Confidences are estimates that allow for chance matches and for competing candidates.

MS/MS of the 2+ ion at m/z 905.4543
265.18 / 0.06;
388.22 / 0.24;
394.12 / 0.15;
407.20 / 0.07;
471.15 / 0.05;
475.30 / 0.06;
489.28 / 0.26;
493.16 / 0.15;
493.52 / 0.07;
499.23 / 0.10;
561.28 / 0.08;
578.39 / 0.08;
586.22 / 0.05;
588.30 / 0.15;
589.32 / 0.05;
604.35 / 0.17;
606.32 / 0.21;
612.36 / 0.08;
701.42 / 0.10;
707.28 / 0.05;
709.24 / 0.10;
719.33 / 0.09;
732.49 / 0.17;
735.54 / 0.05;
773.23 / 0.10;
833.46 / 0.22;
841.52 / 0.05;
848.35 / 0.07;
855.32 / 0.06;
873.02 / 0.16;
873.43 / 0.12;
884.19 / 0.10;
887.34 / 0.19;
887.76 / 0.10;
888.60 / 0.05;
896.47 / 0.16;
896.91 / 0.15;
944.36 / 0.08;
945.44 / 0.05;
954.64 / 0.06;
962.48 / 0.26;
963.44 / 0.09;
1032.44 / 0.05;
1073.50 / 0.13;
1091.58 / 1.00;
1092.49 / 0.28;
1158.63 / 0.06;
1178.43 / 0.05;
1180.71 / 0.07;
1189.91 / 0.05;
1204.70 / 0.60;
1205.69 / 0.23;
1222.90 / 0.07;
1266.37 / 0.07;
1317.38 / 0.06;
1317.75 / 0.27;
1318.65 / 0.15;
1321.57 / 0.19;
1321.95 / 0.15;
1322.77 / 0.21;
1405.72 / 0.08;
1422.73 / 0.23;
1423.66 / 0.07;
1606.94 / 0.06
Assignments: [(388.22, "y4"), (489.28, "y5 +T"), (604.35, "y6 +D"), (732.49, "y7 +K"), (833.46, "y8 +T"), (962.48, "y9 +E"), (1091.58, "y10 +E"), (1204.70, "y11 +I"), (1317.75, "y12 +L"), (709.24, "y13++ +V"), (265.18, "b2 +TY"), (394.12, "b3 +E"), (493.16, "b4 +V"), (606.32, "b5 +L"), (719.33, "b6 +I"), (848.35, "b7 +E"), (1321.57, "b11"), (1422.73, "b12 +T"), (1606.94, "b14 +PS"), (586.22, "y6-H2O"), (944.36, "y9-H2O"), (1073.50, "y10-H2O"), (475.30, "b4-H2O"), (588.30, "b5-H2O"), (701.42, "b6-H2O"), (1405.72, "b12-NH3"), (578.39, "a5"), (896.47, "parent-H2O++"), (963.44, "y9 13C"), (1092.49, "y10 13C"), (1205.69, "y11 13C"), (1318.65, "y12 13C"), (1423.66, "b12 13C")]
Candidates, best first:
#1 TYEVLIEETKDTPSGK: very high, 99%
Mods: none
Elemental formula: C79H128N18O30
Mass error: -5.7 ppm
Share of listed intensity explained: 70%
Precursor neutral mass: 1808.894 Da
Order taken from the database: T1-Y2, P13-S14, G15-K16

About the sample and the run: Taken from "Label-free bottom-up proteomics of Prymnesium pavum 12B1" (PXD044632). This one is from Prymnesium parvum. The sample: strain: 12B1; material: lyophilized cell pellet; extract: tryptic peptides (urea/SDS lysate). Enzyme used for proteolysis: trypsin. Spectra were recorded on Orbitrap Fusion using CID fragmentation. Fragment tolerance: 0.5 m/z.